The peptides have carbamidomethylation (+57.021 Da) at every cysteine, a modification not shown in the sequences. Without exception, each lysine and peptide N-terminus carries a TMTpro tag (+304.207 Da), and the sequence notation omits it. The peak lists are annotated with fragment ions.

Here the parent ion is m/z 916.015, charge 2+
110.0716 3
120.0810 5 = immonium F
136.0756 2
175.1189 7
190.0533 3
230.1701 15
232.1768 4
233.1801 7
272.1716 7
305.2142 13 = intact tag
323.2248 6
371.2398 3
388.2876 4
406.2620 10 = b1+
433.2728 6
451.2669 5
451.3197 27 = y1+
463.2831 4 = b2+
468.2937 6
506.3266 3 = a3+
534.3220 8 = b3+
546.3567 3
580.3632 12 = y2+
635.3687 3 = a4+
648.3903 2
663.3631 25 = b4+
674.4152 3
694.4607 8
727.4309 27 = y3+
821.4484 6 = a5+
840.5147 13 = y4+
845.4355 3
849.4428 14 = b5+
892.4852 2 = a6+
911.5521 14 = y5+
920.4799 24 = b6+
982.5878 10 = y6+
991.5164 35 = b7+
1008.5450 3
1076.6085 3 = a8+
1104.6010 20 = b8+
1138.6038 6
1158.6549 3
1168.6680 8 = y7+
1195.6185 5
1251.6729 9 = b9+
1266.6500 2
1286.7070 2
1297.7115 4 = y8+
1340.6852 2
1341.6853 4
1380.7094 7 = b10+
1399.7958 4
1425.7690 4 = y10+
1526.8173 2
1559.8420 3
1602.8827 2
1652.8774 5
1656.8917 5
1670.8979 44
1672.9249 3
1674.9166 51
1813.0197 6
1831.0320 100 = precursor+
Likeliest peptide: TGAEWAAIFEK 99%
PTMs: only the fixed ones | Elemental formula: C73[13C]14H133N15[15N]4O23 | Matched intensity: 62% | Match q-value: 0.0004 | Source protein: Phospholipase B-like (PLBD2, A0A9F2WDV1) | Location: 270-280 | Order taken from the database: none

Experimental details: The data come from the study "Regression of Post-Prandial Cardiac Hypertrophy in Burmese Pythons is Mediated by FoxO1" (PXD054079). The sample derives from Python bivittatus. The sample: material: heart ventricle tissue; mixed: pooled feeding timepoints (TMT multiplex). Peptides were generated by digestion with trypsin. Spectra from Q Exactive HF-X. Fragment peaks have been charge-reduced to 1+ wherever their charge could be determined.